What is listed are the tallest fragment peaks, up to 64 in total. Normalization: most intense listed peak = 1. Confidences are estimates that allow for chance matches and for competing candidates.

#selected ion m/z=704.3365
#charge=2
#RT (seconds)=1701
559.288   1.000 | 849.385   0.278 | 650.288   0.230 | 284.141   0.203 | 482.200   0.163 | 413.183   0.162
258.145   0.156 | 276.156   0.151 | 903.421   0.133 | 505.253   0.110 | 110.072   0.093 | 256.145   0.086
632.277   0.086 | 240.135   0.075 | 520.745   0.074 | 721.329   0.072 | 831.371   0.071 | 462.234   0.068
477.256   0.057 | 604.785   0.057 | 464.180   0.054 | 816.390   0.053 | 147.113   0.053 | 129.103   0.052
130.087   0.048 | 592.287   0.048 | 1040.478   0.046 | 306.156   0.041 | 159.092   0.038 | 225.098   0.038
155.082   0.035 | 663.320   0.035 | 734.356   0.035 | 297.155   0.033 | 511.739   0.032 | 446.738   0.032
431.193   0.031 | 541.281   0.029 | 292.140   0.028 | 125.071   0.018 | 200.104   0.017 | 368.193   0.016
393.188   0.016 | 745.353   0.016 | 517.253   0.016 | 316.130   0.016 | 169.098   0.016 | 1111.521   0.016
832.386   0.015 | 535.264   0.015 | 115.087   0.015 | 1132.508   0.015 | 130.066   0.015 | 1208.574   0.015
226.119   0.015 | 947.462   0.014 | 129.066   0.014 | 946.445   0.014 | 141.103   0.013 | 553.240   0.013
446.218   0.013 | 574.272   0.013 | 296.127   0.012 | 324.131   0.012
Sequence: GAAPAHSAADPWEK
Confidence in the match: very high
Mods: none | Monoisotopic mass: 1406.6579 Da | Error: +0.4 ppm | Protein's organism: Homo sapiens | Residues the ladder does not order: G1-A2
Annotation: y1 = 147.113; y2 = 276.156; y3 = 462.234; y4 = 559.288; y6 = 745.353; y7 = 816.390; y8 = 903.421; y9 = 1040.478; y9²⁺ = 520.745; y10 = 1111.521; y11 = 1208.574; y11²⁺ = 604.785; b2 = 129.066; b3 = 200.104; b4 = 297.155; b5 = 368.193; b6 = 505.253; b7 = 592.287; b8 = 663.320; b9 = 734.356; b10 = 849.385; b11 = 946.445; b12 = 1132.508; y1-H2O = 129.103; y1-NH3 = 130.087; y2-H2O = 258.145; y4-H2O = 541.281; y9-H2O²⁺ = 511.739; b7-H2O = 574.272; b10-H2O = 831.371; a6 = 477.256; int. AP-CO = 141.103; int. AP = 169.098; int. HS = 225.098; int. AAP = 240.135; int. PW-CO = 256.145; int. PW = 284.141; int. PAH = 306.156; int. WE = 316.130; int. PAHS = 393.188; int. PWE = 413.183; int. PAHSAA = 535.264; imm H = 110.072; imm W = 159.092

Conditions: The biological material was derived from Homo sapiens. Dissociation method: HCD.